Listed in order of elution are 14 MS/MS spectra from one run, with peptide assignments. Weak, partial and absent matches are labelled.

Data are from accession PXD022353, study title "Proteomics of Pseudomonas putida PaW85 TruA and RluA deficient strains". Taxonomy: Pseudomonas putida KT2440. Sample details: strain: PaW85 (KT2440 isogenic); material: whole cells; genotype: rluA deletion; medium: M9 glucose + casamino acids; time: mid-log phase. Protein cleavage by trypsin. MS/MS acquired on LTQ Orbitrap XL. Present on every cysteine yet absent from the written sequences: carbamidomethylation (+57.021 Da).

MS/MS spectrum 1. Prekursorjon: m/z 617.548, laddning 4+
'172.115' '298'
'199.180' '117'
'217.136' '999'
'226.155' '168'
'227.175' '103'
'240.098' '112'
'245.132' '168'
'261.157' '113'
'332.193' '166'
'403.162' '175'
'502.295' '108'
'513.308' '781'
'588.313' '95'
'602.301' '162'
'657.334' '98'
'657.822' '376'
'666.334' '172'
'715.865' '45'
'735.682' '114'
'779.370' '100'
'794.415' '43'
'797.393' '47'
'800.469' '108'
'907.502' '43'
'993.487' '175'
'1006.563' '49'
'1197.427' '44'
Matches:
  MLEAKEYDDACDPKQAVAVANK isolated at M+1 (90%)
Share of listed intensity explained: 52%; Bond coverage: 6 of 21; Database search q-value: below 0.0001; Protein's organism: Pseudomonas putida
Fragment ions: 261.157 = y2 | 332.193 = y3 | 502.295 = y5 | 800.469 = y8 | 513.308 = y10++ | 245.132 = b2 | 217.136 = a2 | 226.155 = int PK

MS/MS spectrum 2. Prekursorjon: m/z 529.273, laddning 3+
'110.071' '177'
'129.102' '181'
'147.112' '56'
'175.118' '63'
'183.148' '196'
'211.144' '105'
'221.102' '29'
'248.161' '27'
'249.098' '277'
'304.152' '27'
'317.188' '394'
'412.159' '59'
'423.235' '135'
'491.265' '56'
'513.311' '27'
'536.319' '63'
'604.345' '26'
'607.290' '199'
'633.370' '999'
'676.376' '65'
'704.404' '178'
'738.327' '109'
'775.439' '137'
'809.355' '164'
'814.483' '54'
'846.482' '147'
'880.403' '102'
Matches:
  LHGNQGMAAAPITFR isolated at M+2 (90%)
Share of listed intensity explained: 79%; Bond coverage: 8 of 14; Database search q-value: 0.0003; Protein's organism: Pseudomonas putida
Fragment ions: 175.118 = y1 | 423.235 = y3 | 536.319 = y4 | 633.370 = y5 | 317.188 = y5++ | 704.404 = y6 | 775.439 = y7 | 846.482 = y8 | 607.290 = b6 | 304.152 = b6++ | 738.327 = b7 | 809.355 = b8 | 880.403 = b9 | 183.148 = int PI-CO | 211.144 = int PI | 110.071 = imm H

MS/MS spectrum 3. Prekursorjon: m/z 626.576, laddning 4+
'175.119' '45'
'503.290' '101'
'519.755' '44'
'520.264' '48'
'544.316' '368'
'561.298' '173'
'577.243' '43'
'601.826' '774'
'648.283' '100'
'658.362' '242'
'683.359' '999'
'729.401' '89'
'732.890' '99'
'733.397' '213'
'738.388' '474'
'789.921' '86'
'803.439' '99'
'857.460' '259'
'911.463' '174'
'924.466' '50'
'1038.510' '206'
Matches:
  NQRPELWNVYN[Deamidated]GKVNKGESIR isolated at M+1 (90%)
Share of listed intensity explained: 77%; Bond coverage: 9 of 20; Protein's organism: Pseudomonas putida
Fragment ions: 175.119 = y1 | 561.298 = y5 | 803.439 = y7 | 544.316 = y10++ | 601.826 = y11++ | 683.359 = y12++ | 732.890 = y13++ | 789.921 = y14++ | 738.388 = b6 | 924.466 = b7 | 1038.510 = b8 | 519.755 = b8++ | 733.397 = y13++ isotope

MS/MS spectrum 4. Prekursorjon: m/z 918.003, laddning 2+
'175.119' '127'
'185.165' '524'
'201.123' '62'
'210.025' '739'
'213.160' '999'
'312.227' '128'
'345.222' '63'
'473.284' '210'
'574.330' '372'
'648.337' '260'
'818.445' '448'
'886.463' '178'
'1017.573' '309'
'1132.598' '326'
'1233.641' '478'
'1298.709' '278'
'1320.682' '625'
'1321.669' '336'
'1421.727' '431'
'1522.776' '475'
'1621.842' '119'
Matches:
  VIVTTSTDTTQITGAAVR isolated at M+1 (99%)
Share of listed intensity explained: 70%; Bond coverage: 11 of 17; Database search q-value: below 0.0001; Protein's organism: Pseudomonas putida
Fragment ions: 175.119 = y1 | 345.222 = y3 | 473.284 = y5 | 574.330 = y6 | 1017.573 = y10 | 1132.598 = y11 | 1233.641 = y12 | 1320.682 = y13 | 1421.727 = y14 | 1522.776 = y15 | 1621.842 = y16 | 213.160 = b2 | 312.227 = b3 | 185.165 = a2 | 201.123 = int VT

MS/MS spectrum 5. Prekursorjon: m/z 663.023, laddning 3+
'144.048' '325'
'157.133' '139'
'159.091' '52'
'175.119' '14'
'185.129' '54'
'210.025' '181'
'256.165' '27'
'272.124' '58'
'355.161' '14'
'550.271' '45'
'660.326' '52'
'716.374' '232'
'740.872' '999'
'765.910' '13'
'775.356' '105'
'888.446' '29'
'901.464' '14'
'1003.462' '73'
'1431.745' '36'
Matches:
  AIAAEVPGAEISSTGRLESK isolated at M+1 (60%)
Fragment ions: 1431.745 = y14 | 716.374 = y14++ | 765.910 = y15++ | 901.464 = y18++ | 185.129 = b2 | 256.165 = b3 | 157.133 = a2 | 272.124 = int AAE | 355.161 = int PGAE

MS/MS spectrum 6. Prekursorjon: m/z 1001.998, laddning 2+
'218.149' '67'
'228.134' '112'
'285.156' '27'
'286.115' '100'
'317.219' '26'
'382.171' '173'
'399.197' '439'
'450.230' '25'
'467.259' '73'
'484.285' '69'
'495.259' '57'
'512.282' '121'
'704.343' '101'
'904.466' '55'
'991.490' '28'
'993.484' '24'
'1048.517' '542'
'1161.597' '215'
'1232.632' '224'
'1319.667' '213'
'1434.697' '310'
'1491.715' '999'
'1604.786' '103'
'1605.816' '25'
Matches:
  INGNIGN[Deamidated]SALGSSIEEEVAK (99%)
Share of listed intensity explained: 97%; Bond coverage: 14 of 19; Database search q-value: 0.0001; Protein's organism: Pseudomonas putida
Fragment ions: 218.149 = y2 | 317.219 = y3 | 704.343 = y6 | 904.466 = y8 | 991.490 = y9 | 1048.517 = y10 | 1161.597 = y11 | 1232.632 = y12 | 1319.667 = y13 | 1434.697 = y14 | 1491.715 = y15 | 1604.786 = y16 | 228.134 = b2 | 285.156 = b3 | 399.197 = b4 | 512.282 = b5 | 382.171 = b4-NH3 | 495.259 = b5-NH3 | 484.285 = a5 | 993.484 = parent-NH3++ | 286.115 = int NGN

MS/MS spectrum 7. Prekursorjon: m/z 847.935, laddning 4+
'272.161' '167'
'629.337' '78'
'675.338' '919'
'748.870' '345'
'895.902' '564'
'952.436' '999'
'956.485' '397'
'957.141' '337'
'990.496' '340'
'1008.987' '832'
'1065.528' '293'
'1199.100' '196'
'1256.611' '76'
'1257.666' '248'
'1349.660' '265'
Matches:
  SALFTPMKNPGLIIIDEEHDGSYKQQEGLR isolated at M+2 (60%)
Fragment ions: 895.902 = y15++ | 952.436 = y16++ | 1008.987 = y17++ | 1065.528 = y18++ | 1199.100 = y21++ | 956.485 = y25+++ | 272.161 = b3 | 1257.666 = b12 | 629.337 = b12++ | 1256.611 = b23-NH3++

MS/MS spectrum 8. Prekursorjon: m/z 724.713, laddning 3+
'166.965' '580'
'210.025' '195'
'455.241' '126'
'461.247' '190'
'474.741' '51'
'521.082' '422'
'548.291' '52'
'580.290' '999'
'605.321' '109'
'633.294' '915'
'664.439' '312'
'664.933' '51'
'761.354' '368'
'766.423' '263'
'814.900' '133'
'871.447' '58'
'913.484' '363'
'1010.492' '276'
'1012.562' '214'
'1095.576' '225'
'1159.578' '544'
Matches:
  FGHLPTIFVPGGPM[Oxidation]VSGISNK isolated at M+1 (45%)
  FGHLPTLFVPGGPM[Oxidation]VSGISNK isolated at M+1 (45%)
The I/L forms fit the peaks equally well.
Fragment ions (best match): 605.321 = y6 | 474.741 = y9++ | 1159.578 = y12 | 580.290 = y12++ | 455.241 = b4 | 766.423 = b7 | 913.484 = b8 | 1012.562 = b9 | 1095.576 = y12-CH4SO | 548.291 = y12-CH4SO++

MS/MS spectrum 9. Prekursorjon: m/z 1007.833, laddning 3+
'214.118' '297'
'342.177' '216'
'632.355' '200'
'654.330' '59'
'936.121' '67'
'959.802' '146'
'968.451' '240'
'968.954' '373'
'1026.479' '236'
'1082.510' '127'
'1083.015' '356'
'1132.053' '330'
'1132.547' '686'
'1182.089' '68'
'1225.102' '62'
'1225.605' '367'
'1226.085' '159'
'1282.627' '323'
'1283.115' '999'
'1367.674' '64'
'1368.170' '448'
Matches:
  AAAAGIDSVVLDHTQFDGREAFDAALMAR isolated at M+3 (60%)
  AAAAGIDSVVLDHTQ[Deamidated]FDGREAFDAALMAR isolated at M+2 (30%)
Deamidation and a 13C precursor both add about 1 Da.
Protein's organism: Pseudomonas putida
Fragment ions (best match): 632.355 = y6 | 654.330 = y12++ | 968.451 = y17++ | 1082.510 = y19++ | 1132.053 = y20++ | 1225.102 = y22++ | 1282.627 = y23++ | 1367.674 = y25++ | 214.118 = b3 | 342.177 = b5 | 968.954 = y17++ isotope | 1083.015 = y19++ isotope | 1132.547 = y20++ isotope | 1225.605 = y22++ isotope | 1368.170 = y25++ isotope

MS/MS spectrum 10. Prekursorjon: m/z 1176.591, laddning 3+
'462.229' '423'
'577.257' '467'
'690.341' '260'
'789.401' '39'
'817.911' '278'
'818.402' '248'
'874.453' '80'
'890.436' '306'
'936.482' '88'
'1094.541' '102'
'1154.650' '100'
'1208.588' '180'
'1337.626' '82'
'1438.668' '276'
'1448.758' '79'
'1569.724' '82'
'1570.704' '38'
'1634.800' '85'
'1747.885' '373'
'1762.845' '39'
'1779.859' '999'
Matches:
  AIKDIKEQEVYMGEIPLMTENGTFVIN[Deamidated]GTER isolated at M+1 (90%)
Share of listed intensity explained: 94%; Bond coverage: 14 of 30; Protein's organism: Pseudomonas putida
Fragment ions: 462.229 = y4 | 577.257 = y5 | 690.341 = y6 | 789.401 = y7 | 936.482 = y8 | 1094.541 = y10 | 1208.588 = y11 | 1337.626 = y12 | 1438.668 = y13 | 1569.724 = y14 | 1779.859 = y16 | 890.436 = y16++ | 1154.650 = b10 | 1448.758 = b12 | 1634.800 = b14 | 817.911 = b14++ | 1747.885 = b15 | 874.453 = b15++ | 1762.845 = y16-NH3

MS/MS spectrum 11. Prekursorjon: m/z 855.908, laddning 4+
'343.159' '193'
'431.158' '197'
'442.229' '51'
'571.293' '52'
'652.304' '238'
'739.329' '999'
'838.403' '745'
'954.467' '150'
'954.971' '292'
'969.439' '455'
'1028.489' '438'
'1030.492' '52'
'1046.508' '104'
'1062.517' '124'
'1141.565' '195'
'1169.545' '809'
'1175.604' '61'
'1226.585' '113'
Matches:
  FMSGNQYVKETLHATLSPSMDIMVSSNFER isolated at M+1 (60%)
Fragment ions: 652.304 = y5 | 739.329 = y6 | 838.403 = y7 | 969.439 = y8 | 954.467 = b17++ | 1046.508 = b19++ | 1169.545 = b21++ | 431.158 = int PSMD | 954.971 = b17++ isotope

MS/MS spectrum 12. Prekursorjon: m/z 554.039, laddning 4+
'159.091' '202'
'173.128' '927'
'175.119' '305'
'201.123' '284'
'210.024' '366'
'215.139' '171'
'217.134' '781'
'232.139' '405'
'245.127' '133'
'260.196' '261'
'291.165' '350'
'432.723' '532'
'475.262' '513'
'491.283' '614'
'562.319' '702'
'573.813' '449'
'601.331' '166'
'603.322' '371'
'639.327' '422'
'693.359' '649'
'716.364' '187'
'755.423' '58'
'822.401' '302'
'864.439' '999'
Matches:
  RLEKITFEEMLEMASLGSK isolated at M+1 (90%)
Share of listed intensity explained: 34%; Bond coverage: 7 of 18; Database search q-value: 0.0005; Protein's organism: Pseudomonas putida
Fragment ions: 291.165 = y3 | 491.283 = y5 | 562.319 = y6 | 693.359 = y7 | 822.401 = y8 | 573.813 = b9++ | 639.327 = b10++

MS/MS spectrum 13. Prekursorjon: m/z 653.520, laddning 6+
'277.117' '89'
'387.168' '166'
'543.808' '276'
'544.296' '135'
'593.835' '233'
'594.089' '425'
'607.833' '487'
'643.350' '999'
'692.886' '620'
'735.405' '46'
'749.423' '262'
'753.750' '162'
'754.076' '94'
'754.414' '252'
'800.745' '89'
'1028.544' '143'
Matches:
  QM[Oxidation]GVPVHINIEEIRKPELDAMLVAQSVAQQLERR isolated at M+2 (35%)
  QMGVPVHINIEEIRKPELDAM[Oxidation]LVAQSVAQQLERR isolated at M+2 (20%)
Too few site-determining ions to place the modification firmly.
Fragment ions (best match): 543.808 = y9++ | 607.833 = y10++ | 643.350 = y11++ | 692.886 = y12++ | 749.423 = y13++ | 544.296 = b10-H2O++

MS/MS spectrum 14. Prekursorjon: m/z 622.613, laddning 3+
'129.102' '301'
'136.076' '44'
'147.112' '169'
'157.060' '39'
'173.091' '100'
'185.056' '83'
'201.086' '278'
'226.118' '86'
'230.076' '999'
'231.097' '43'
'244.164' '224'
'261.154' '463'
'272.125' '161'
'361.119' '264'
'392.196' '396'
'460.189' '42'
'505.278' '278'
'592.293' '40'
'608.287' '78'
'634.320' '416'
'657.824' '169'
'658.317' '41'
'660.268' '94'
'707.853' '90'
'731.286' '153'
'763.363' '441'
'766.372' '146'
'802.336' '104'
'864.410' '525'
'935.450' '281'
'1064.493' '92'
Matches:
  N[Deamidated]NMVEAAAEATEELMNK (65%)
  NN[Deamidated]MVEAAAEATEELMNK (30%)
Too few site-determining ions to place the modification firmly.
Protein's organism: Pseudomonas putida
Fragment ions (best match): 147.112 = y1 | 261.154 = y2 | 392.196 = y3 | 505.278 = y4 | 634.320 = y5 | 763.363 = y6 | 864.410 = y7 | 935.450 = y8 | 1064.493 = y9 | 230.076 = b2 | 361.119 = b3 | 460.189 = b4 | 660.268 = b6 | 802.336 = b8 | 129.102 = y1-H2O | 173.091 = int AT | 201.086 = int EA | 231.097 = int TE | 272.125 = int EAA